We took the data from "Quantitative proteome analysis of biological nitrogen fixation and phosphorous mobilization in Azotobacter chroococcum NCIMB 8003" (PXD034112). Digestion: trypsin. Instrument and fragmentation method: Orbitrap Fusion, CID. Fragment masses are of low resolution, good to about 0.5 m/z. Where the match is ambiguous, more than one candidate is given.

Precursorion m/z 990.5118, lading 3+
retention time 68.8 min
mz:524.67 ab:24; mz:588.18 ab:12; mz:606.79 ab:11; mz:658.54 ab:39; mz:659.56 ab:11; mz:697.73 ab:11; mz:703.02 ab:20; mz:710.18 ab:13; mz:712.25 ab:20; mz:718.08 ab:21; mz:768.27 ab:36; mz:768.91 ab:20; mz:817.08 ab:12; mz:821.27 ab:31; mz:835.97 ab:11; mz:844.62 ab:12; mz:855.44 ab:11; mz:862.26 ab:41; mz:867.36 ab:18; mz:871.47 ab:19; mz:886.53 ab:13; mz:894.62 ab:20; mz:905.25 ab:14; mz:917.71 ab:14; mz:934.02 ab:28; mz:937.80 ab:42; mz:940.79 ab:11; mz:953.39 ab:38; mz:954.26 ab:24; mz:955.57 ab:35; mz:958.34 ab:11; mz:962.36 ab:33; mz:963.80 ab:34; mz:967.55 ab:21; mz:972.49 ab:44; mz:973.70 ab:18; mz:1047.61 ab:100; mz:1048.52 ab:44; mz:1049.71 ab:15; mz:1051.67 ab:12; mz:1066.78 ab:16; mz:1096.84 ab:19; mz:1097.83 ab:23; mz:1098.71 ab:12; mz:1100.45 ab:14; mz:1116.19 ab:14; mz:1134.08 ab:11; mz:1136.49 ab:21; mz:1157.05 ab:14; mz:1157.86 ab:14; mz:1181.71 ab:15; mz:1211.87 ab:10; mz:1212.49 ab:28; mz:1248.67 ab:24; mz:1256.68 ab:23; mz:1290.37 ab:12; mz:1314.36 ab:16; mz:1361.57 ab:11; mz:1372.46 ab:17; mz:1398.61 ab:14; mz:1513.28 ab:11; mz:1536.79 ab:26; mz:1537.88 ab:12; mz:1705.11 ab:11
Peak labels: 658.54 (y6), 821.27 (y7), 1047.61 (y9), 1248.67 (y11), 718.08 (y12++), 937.80 (y16++), 1372.46 (y23++), 967.55 (b8), 1096.84 (b9), 1211.87 (b10), 712.25 (b12++), 768.27 (b13++), 905.25 (b15++), 962.36 (b16++), 1157.05 (b19++), 1398.61 (b24++), 703.02 (b12-H2O++), 659.56 (y6 M+1), 1048.52 (y9 M+1)
Interpretation: LIEVNRELEDPNIWSNPEYAQNLGR
Reliability: 99%
Molecular formula: C130H201N37O43 | Error: +15.4 ppm | Share of listed intensity explained: 39% | Precursor neutral mass: 2968.514 Da | Residues the ladder does not order: E3-L8, P11-N12, P17-E18, A20-G24